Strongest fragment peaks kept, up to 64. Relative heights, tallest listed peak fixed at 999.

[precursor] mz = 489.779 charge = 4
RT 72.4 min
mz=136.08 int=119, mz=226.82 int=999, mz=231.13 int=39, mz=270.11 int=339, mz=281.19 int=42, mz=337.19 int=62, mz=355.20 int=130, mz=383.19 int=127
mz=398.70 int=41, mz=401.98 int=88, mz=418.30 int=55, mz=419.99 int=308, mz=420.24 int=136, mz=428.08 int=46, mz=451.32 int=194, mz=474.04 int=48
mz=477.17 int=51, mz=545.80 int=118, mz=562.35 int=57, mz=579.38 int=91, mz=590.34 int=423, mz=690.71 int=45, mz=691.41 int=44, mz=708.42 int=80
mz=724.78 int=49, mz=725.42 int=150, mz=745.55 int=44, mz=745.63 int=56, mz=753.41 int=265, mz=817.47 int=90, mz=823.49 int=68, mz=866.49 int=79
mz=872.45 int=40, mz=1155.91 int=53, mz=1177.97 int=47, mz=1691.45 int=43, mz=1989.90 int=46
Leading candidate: [TMTpro]-DIGYLPGDIEQK[TMTpro]
Certainty: 99%
PTMs: a TMTpro tag on the N-terminus and a TMTpro tag on K12; Theoretical neutral mass: 1955.0861 Da; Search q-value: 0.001; From protein: PhoH-like ATPase (phoH, Q6MPT0); Order not fixed by the main ion series: I2-G3, P6-I9
Ion assignments:
mz=136.08 int=119 [imm. Y], mz=226.82 int=999 [?], mz=231.13 int=39 [?], mz=270.11 int=339 [int. PGD], mz=281.19 int=42 [?], mz=337.19 int=62 [?], mz=355.20 int=130 [?], mz=383.19 int=127 [int. LPGD]
mz=398.70 int=41 [?], mz=401.98 int=88 [?], mz=418.30 int=55 [?], mz=419.99 int=308 [?], mz=420.24 int=136 [b_1], mz=428.08 int=46 [?], mz=451.32 int=194 [y_1], mz=474.04 int=48 [?]
mz=477.17 int=51 [?], mz=545.80 int=118 [y_7(2+)], mz=562.35 int=57 [a_3], mz=579.38 int=91 [y_2], mz=590.34 int=423 [b_3], mz=690.71 int=45 [?], mz=691.41 int=44 [?], mz=708.42 int=80 [y_3]
mz=724.78 int=49 [?], mz=725.42 int=150 [a_4], mz=745.55 int=44 [?], mz=745.63 int=56 [?], mz=753.41 int=265 [b_4], mz=817.47 int=90 [?], mz=823.49 int=68 [?], mz=866.49 int=79 [b_5]
mz=872.45 int=40 [?], mz=1155.91 int=53 [?], mz=1177.97 int=47 [?], mz=1691.45 int=43 [?], mz=1989.90 int=46 [?]

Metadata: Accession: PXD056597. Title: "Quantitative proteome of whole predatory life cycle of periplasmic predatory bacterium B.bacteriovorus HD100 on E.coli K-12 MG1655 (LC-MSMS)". The sample comes from Bdellovibrio bacteriovorus HD100. The sample: strain: HD100 and K-12 MG1655; material: cell pellet; genotype: wild type; medium: Ca/HEPES buffer. Peptides were produced with trypsin as the protease. For these measurements the instrument was Orbitrap Fusion Lumos.